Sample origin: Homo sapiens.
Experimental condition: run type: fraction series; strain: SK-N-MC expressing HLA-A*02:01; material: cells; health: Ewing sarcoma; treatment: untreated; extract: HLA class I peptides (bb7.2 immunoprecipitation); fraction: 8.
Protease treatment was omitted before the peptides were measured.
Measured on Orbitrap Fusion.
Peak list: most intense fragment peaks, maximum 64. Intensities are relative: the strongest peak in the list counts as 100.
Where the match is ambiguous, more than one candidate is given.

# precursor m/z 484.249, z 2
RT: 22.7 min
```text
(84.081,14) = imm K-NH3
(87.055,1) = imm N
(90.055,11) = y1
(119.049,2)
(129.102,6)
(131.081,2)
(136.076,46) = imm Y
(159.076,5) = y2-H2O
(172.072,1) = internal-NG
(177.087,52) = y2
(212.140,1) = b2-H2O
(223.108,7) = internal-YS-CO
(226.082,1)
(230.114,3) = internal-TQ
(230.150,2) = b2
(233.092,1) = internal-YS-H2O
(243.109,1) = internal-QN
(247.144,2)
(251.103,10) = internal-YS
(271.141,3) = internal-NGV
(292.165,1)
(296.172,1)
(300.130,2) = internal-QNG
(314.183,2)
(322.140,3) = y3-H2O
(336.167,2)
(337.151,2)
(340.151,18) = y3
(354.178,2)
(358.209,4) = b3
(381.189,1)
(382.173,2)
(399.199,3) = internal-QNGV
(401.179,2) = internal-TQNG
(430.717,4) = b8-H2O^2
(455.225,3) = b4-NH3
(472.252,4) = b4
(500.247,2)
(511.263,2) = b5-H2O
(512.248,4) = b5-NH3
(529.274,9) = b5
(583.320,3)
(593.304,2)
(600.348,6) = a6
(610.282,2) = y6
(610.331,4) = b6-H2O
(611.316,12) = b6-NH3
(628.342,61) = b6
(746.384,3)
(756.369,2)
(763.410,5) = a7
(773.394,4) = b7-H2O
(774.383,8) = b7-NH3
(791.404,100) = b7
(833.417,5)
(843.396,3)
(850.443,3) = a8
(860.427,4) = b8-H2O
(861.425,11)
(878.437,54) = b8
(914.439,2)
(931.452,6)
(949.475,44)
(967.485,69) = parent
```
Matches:
1) KTQNGVYSA - near certain
Molecular formula: C41H66N12O15 | Theoretical neutral mass: 966.4771 Da | Matched intensity: 83% | Backbone bonds with an ion: 7 of 8 | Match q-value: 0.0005 | From protein: Probable ATP-dependent RNA helicase DDX5 (DDX5, P17844) | Location: 529-537 | Taxon: Homo sapiens | Neutral mass: 966.483 Da | Stretches of unproven order: K1-T2